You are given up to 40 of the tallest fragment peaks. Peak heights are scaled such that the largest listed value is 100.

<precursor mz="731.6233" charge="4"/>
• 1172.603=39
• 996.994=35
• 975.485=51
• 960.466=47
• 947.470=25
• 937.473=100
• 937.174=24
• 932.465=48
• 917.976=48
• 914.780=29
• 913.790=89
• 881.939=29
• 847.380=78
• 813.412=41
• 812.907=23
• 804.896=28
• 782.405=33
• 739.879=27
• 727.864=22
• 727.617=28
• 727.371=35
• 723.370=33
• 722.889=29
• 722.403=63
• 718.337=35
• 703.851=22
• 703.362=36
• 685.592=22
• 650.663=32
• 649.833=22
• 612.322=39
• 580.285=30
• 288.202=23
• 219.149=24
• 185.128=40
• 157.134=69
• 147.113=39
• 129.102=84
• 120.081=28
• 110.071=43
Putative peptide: LAGSNHPNGVITHFYINKLEENDNVK
Match probability: 99%
Lower-ranked matches: none
Modifications: none
Molecular formula: C129H199N37O41
Calculated monoisotopic mass: 2922.4624 Da
Mass error: +0.6 ppm
Share of listed intensity explained: 68%
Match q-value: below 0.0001
Species: Cellulophaga lytica
Precursor neutral mass: 2922.464 Da
Order not shown by the fragments: G3-H6, P7-V10, I16-K18, E21-V25
Annotation:
937.473 → y(25)^3
913.790 → y(24)^3
129.102 → y(1)-18
847.380 → y(7)
157.134 → a(2)
932.465 → y(15)^2
960.466 → y(8)
110.071 → immonium H
813.412 → y(13)^2
185.128 → b(2)
147.113 → y(1)
1172.603 → y(20)^2
718.337 → y(6)
727.371 → precursor-17^4
723.370 → b(14)^2
580.285 → b(6)
881.939 → y(14)^2
120.081 → immonium F
727.617 → precursor-17^4+i
804.896 → b(15)^2
739.879 → y(12)^2
947.470 → b(10)
727.864 → precursor-17^4+2i
649.833 → b(13)^2
685.592 → y(24)^4

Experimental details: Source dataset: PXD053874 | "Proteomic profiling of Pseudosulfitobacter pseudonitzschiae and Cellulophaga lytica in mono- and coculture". Species in the dataset: Cellulophaga lytica and Pseudosulfitobacter pseudonitzschiae. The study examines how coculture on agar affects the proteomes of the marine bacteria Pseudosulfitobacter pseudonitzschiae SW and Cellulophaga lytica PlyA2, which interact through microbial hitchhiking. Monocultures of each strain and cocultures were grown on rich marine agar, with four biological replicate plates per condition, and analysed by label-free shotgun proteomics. Sample conditions: material: cells from agar colonies; medium: RMAR agar (1.2% agar). enzyme=trypsin. Recorded with HCD fragmentation (instrument: Orbitrap Exploris 480).